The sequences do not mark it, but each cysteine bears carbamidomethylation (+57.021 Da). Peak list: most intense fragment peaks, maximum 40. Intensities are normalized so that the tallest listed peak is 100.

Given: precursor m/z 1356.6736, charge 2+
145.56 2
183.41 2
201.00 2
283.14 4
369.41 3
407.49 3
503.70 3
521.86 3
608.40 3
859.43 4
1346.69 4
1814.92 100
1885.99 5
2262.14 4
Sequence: DASPANTGLAPPPTADQYPSVVLSTDK [60%]; something unlisted [40%]
Fragment assignments: 283.14 -> PAN internal, 859.43 -> y16^2+, 1814.92 -> y17

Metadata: The sample comes from Mus musculus. Conditions of this sample: material: RNA pull-down eluate from differentiated neuronal cell lysate; extract: desthiobiotinylated RNA affinity purification. Proteins were cut into peptides with trypsin. Note that the instrument was Q Exactive HF. Peaks come from MaxQuant's processed lists, in which most multiply charged fragments are given as 1+.